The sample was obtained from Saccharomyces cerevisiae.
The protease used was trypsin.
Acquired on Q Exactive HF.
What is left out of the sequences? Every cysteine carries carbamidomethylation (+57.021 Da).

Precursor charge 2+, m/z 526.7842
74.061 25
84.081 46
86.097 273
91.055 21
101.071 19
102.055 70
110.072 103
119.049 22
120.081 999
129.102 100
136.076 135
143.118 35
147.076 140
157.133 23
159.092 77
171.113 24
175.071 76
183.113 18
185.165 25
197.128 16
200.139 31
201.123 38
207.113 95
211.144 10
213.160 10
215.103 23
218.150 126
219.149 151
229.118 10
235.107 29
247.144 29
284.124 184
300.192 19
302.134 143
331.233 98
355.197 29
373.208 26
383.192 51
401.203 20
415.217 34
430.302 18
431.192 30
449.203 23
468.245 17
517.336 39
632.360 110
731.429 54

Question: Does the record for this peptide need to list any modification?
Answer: Modifications to report: none.

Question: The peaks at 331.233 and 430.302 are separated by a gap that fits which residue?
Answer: The two peaks differ by 99.069; this matches valine (V), residue mass 99.068.

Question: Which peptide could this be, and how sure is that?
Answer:
- SSFVDSVIAK (99%)

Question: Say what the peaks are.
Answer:
84.081 imm K-17
86.097 imm L/I
120.081 imm F
129.102 y1-18
147.076 a2
175.071 b2
185.165 internal-VI-28
200.139 y2-18
201.123 y2-17
207.113 internal-SF-28
213.160 internal-VI
215.103 internal-VD
218.150 y2
219.149 internal-FV-28
235.107 internal-SF
247.144 internal-FV
284.124 internal-VDS-18
300.192 internal-SVI
302.134 internal-VDS
331.233 y3
401.203 internal-VDSV
415.217 internal-DSVI
430.302 y4
449.203 internal-SFVD
517.336 y5
632.360 y6
731.429 y7